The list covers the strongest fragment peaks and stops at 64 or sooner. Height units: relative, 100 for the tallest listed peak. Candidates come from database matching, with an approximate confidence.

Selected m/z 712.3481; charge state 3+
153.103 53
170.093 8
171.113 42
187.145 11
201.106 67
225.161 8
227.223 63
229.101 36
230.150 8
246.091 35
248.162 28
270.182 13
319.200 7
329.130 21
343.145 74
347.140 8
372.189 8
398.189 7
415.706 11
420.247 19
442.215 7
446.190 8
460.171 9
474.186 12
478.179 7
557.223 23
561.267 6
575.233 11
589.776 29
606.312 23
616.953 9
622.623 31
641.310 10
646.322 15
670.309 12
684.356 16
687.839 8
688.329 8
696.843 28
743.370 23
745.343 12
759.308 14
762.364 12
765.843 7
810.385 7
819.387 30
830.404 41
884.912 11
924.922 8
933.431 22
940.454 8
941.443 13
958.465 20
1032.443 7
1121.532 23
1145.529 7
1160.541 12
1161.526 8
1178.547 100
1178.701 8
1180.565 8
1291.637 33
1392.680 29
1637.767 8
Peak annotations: 153.103 b2-H2O; 171.113 b2; 201.106 internal PM-CO; 229.101 internal PM; 230.150 y2-H2O; 246.091 internal MN; 248.162 y2; 270.182 b3; 319.200 y3; 329.130 internal NMT-H2O; 343.145 internal PMN; 347.140 internal NMT; 372.189 y7^2; 415.706 y8^2; 420.247 y4; 442.215 internal VPMN; 474.186 internal PMNM; 478.179 internal MNMT; 561.267 y10^2; 575.233 internal PMNMT; 589.776 y11^2; 606.312 y6; 622.623 y17^3; 646.322 y12^2; 687.839 y13-H2O^2; 688.329 y13-NH3^2; 696.843 y13^2; 743.370 b7; 762.364 y14^2; 810.385 y15-H2O^2; 819.387 y15^2; 830.404 y8; 884.912 y16^2; 924.922 y17-NH3^2; 933.431 y17^2; 941.443 y9-NH3; 958.465 y9; 1121.532 y10; 1160.541 b11-NH3; 1161.526 y11-NH3; 1178.547 y11; 1291.637 y12; 1392.680 b13; 1637.767 y15
Putative IDs:
- LGVPMNMTIGYQSHADTATK (99%)
PTMs: none; Chemical formula: C91H147N25O30S2; Theoretical neutral mass: 2134.0187 Da; Error: +1.8 ppm; Share of listed intensity explained: 80%; Cleavages seen: 16 of 19; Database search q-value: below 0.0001; Protein match: Eukaryotic translation initiation factor 4eb (eif4eb, Q5RKQ5); Observed mass: 2134.022 Da; Residues the ladder does not order: L1-G2, A15-D16, T19-K20

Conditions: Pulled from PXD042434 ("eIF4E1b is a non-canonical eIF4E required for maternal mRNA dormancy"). The biological source of the sample is Danio rerio. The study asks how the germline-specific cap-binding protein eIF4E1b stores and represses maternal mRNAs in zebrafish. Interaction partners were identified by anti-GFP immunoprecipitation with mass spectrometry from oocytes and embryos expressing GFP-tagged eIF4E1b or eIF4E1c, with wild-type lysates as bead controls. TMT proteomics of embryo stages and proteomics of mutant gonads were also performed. Cleaved with trypsin. Tandem mass spectra were obtained by HCD.